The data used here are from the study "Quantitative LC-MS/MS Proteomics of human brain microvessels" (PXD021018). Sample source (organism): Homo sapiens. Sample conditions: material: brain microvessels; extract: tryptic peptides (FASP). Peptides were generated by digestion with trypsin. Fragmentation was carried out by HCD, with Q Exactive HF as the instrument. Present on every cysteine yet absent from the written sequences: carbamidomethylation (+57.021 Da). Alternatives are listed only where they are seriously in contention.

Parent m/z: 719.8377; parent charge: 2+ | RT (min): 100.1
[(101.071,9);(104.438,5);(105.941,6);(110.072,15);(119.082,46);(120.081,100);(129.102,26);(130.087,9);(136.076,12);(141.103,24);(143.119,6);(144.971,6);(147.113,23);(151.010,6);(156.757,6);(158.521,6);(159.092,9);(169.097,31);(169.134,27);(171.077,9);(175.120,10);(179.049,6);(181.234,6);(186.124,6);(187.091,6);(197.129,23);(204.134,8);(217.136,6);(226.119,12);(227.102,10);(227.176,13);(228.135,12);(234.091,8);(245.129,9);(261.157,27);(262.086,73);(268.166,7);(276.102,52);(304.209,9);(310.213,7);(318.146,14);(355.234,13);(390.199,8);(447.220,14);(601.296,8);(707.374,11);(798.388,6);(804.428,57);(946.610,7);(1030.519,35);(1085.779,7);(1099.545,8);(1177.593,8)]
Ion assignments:
mz,ion
120.08,imm. F
129.10,y1-H2O
130.09,y1-NH3
147.11,y1
186.12,y2-H2O
204.13,y2
234.09,a2
262.09,b2
447.22,y4
601.30,PFINE internal
707.37,y6
804.43,y7
1030.52,y9
1177.59,y10
Leading candidate: TCFPEPFINEGK
Reliability: near certain, 99%
Calculated monoisotopic mass: 1437.6599 Da; Precursor mass error: +0.7 ppm; Bonds covered: 7 of 11; Taxon: Homo sapiens; Neutral mass: 1437.661 Da; Specificity: one end was not made by the enzyme